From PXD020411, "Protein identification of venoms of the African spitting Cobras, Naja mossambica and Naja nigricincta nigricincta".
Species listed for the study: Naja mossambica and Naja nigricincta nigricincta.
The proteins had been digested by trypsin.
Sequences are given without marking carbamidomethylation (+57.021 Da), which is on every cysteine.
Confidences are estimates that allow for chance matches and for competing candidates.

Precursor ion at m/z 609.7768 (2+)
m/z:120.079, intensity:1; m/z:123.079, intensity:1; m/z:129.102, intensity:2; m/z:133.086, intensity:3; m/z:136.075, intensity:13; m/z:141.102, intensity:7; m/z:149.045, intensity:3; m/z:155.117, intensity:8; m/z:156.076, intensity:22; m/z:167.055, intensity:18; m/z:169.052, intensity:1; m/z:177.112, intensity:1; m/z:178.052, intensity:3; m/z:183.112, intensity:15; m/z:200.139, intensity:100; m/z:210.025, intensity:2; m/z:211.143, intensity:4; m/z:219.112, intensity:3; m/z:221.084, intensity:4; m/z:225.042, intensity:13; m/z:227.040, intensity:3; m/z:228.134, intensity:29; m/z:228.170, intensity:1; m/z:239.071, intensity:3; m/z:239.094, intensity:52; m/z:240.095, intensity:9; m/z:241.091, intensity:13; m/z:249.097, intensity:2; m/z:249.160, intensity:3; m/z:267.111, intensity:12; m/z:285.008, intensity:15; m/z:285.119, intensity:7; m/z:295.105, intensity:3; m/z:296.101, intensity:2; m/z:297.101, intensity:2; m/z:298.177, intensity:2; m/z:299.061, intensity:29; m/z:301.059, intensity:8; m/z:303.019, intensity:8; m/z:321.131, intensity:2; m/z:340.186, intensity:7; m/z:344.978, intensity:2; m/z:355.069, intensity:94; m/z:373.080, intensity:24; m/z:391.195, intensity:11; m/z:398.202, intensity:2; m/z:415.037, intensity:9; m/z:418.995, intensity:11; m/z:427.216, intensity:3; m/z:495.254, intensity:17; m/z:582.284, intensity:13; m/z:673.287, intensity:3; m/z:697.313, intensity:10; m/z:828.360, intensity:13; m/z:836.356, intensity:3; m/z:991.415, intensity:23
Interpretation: NIYMDSPLEH
Probability: 99%
Not ruled out: none
PTMs: none
Calculated mass: 1217.5387 Da
Mass error: +0.3 ppm
Explained intensity: 43%
Protein match: Sulfhydryl oxidase (QSOX1, A0A8C6Y4V2)
Peptide ends: one end was not made by the enzyme
Order taken from the database: N1-I2
Annotated peaks:
156.076	y1
285.119	y2
398.202	y3
495.254	y4
582.284	y5
697.313	y6
828.360	y7
991.415	y8
228.134	b2
391.195	b3
267.111	y2-H2O
200.139	a2
211.143	internal-PL
298.177	internal-SPL
340.186	internal-PLE
427.216	internal-SPLE
136.075	imm Y